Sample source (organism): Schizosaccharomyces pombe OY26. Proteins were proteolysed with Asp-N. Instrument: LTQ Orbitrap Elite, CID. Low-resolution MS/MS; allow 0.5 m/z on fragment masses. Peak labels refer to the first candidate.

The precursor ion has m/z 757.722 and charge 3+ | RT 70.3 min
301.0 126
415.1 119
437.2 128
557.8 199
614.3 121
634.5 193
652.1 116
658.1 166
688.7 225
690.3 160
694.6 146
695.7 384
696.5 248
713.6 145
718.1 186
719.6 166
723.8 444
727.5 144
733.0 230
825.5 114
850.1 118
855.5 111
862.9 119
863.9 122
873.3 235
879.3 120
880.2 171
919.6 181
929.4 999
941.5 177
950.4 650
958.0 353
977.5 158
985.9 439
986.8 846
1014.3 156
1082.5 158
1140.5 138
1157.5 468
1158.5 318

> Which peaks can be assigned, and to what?
301.0  y3
415.1  y5
1157.5  y12
850.1  y16^2+
950.4  y18^2+
1014.3  y19^2+
719.6  y20^3+
873.3  b7
437.2  b7^2+
557.8  b9^2+
879.3  b15^2+
929.4  b16^2+
958.0  b17^2+
985.9  b18^2+
690.3  b19^3+
733.0  b20^3+
1140.5  y12-NH3
634.5  y13-H2O^2+
1158.5  y12 isotope

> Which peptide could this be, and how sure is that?
1) DEKTVYHIQPSGRFVVGGPQG, 99%

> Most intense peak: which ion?
The signal at m/z 929.4 is annotated b16^2+: the first 16 residues (DEKTVYHIQPSGRFVV), charge 2+.

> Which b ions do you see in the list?
b7, b9, b15, b16, b17, b18, b19 and b20.

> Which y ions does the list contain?
y3, y5, y12, y16, y18, y19 and y20.

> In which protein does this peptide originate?
S-adenosylmethionine synthase (sam1, O60198), residues 224 to 244.